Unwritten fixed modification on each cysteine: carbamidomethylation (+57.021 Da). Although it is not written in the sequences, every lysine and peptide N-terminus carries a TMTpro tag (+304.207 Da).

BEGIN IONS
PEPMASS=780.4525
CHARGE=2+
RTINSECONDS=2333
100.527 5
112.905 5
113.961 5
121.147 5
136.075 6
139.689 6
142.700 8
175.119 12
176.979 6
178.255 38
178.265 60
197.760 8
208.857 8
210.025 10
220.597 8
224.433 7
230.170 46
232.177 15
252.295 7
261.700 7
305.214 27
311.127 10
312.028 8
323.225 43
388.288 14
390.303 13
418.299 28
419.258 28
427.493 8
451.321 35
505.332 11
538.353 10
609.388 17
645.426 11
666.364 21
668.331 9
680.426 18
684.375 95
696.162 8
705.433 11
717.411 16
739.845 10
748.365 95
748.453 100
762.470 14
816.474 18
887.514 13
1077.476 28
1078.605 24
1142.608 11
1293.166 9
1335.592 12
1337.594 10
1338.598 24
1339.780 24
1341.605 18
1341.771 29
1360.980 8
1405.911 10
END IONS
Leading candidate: ISM[+15.9949]EVAASK
Confidence: fairly confident
PTMs: oxidation on M3; Formula: C55[13C]14H120N12[15N]4O21S; Intensity explained: 30%; Cleavages seen: 6 of 8; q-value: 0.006; Protein: 1-acyl-sn-glycerol-3-phosphate acyltransferase gamma (Agpat3, Q9D517); Neutral mass: 1558.890 Da; Order not shown by the fragments: M3-V5
Ions assigned:
mz,ion
451.321,y1
538.353,y2
609.388,y3
680.426,y4
1142.608,y8
418.299,b1
505.332,b2
762.470,y5-NH3
1078.605,y8-CH4SO
717.411,b4-CH4SO
816.474,b5-CH4SO
887.514,b6-CH4SO
390.303,a1
748.453,p-CH4SO++
305.214,cleaved tag

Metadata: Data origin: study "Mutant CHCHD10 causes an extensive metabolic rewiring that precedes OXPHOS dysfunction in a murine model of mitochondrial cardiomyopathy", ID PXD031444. organism=Mus musculus. Sample conditions: material: heart. Proteins were digested with trypsin. Setup: Orbitrap Fusion Lumos, HCD.